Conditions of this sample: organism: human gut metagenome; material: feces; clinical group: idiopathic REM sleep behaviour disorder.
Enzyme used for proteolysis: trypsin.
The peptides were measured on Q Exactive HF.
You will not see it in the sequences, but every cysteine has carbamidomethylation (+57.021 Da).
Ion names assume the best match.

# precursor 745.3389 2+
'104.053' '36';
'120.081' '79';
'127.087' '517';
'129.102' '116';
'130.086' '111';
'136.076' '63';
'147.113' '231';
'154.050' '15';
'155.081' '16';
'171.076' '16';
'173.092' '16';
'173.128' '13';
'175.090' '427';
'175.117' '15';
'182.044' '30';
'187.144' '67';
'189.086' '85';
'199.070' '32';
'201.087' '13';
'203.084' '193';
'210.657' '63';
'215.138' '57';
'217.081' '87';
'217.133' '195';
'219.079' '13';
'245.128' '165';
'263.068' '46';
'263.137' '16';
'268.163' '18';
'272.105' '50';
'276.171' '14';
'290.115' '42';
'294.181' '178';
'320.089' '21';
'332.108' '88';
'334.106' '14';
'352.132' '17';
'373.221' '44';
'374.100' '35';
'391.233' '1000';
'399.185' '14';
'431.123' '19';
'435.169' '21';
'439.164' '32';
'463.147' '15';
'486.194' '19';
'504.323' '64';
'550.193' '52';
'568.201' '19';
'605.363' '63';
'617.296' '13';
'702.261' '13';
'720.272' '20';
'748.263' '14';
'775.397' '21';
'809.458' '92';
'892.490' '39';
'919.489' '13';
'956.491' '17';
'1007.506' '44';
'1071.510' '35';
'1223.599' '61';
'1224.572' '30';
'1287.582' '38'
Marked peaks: y1 147.11, y2 294.18, y3 391.23, y4 504.32, y5 605.36, y7 809.46, y8 956.49, y9 1071.51, b2 219.08, b3 290.12, y1-18 129.10, y1-17 130.09, y2-18 276.17, y3-18 373.22, y8-64 892.49, b3-18 272.11, int(AE-28) 173.09, int(MA-28) 175.09, int(TI-28) 187.14, int(AE) 201.09, int(MA) 203.08, int(TI) 215.14, int(PF-28) 217.13, int(PF) 245.13, int(DM[+15.9949]) 263.07, int(DM[+15.9949]G) 320.09, int(M[+15.9949]GF) 352.13, int(AEDM[+15.9949]) 463.15, Imm-M 104.05, Imm-F 120.08
Assignment: SMAEDM[+15.9949]GFTIPFK
Confidence in the match: 99%
Modified residues: oxidation on M6
Elemental formula: C66H100N14O21S2
Measured neutral mass: 1488.663 Da
Order not shown by the fragments: S1-M2, G7-F8